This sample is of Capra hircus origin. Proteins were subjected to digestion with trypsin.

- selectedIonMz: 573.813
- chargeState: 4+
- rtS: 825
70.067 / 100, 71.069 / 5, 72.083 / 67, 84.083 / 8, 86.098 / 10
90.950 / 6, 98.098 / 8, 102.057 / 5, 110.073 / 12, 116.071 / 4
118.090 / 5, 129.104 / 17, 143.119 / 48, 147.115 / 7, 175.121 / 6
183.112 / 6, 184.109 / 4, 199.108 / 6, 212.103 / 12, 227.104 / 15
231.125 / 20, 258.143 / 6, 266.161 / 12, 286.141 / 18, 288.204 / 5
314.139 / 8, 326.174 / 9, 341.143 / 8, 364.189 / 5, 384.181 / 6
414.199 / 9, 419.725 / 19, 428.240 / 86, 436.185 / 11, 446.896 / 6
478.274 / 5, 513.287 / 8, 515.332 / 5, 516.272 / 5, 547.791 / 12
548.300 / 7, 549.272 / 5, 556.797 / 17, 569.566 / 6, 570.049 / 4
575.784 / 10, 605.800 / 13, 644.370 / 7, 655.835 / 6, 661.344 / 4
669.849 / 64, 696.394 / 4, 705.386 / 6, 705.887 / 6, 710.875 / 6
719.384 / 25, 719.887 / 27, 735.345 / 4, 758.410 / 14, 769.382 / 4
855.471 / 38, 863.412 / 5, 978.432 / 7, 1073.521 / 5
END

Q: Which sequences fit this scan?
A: KHPINHQGLSPEVPNENLLR, 0.99

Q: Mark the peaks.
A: 70.07: P immonium, 71.07: P immonium isotope, 72.08: V immonium, 86.10: L/I immonium, 110.07: H immonium, 175.12: y1, 184.11: internal-PN-CO, 199.11: internal-PE-CO, 212.10: internal-PN, 227.10: internal-PE, 258.14: internal-GLS, 266.16: b2, 288.20: y2, 341.14: internal-PNE, 419.73: b7-NH3++, 428.24: b7++, 446.90: b12+++, 513.29: b9++, 515.33: y4, 547.79: b10-H2O++, 556.80: b10++, 644.37: y5, 661.34: b12-NH3++, 669.85: b12++, 710.88: b13-NH3++, 719.38: b13++, 719.89: b13++ isotope, 758.41: y6, 855.47: b7

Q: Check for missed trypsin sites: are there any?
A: 1, namely after K1.

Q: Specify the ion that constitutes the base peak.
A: That's P immonium at m/z 70.067, in other words the immonium ion of proline.

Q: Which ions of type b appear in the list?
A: b2, b7, b9, b10, b12 and b13.

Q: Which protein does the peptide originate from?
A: Alpha-S1-casein (A0A858NCZ1), residues 18 to 37 (not unique: other genes encoding it, 1).